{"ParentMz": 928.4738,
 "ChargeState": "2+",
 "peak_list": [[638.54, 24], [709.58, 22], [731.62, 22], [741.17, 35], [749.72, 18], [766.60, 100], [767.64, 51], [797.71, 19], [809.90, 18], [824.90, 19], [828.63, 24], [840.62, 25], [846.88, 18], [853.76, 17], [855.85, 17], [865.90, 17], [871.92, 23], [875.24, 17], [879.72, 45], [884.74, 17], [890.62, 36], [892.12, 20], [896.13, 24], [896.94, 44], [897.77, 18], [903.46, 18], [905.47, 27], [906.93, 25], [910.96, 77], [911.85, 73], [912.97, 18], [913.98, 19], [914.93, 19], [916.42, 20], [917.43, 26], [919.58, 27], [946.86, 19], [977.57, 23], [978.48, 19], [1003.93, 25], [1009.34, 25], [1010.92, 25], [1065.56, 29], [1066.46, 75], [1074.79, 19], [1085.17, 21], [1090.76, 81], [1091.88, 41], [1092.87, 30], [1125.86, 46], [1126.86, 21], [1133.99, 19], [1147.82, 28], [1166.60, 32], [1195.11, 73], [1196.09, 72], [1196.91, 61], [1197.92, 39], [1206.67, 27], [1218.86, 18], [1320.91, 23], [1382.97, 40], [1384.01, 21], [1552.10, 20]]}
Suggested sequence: GGLVFWADMIGAGYIASK (99%)
Formula: C87H130N20O23S; Precursor mass error: -0.4 ppm; Bond coverage: 8 of 17; Precursor neutral mass: 1854.933 Da; Order not shown by the fragments: L3-F5, W6-A7, D8-M9, G13-I15, A16-K18
Identified fragments: 638.54 [y6] | 709.58 [y7] | 731.62 [b7] | 766.60 [y8] | 767.64 [y8 iso1] | 828.63 [b8-H2O] | 871.92 [y16++] | 879.72 [y9] | 919.58 [precursor-H2O++] | 977.57 [b9] | 1090.76 [b10] | 1091.88 [b10 iso1] | 1125.86 [y11] | 1126.86 [y11 iso1] | 1147.82 [b11] | 1218.86 [b12] | 1382.97 [y13] | 1384.01 [y13 iso1] | 1552.10 [b15]

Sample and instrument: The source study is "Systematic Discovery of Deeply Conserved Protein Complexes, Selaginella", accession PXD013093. Species: Selaginella moellendorffii. Co-fractionation mass spectrometry of a native protein extract from the spike moss Selaginella moellendorffii to discover conserved protein complexes. One extract from green tissue was separated by size exclusion chromatography and by a triple-column ion exchange series, and each fraction was analysed by LC-MS/MS. Conditions of this sample: run type: fraction series; material: green tissue; extract: native protein extract, size exclusion chromatography; fraction: SEC fraction 26. Proteolytic enzyme: trypsin. The mass spectrometer used for acquisition was Orbitrap Fusion Lumos. Low-resolution MS/MS; allow 0.5 m/z on fragment masses.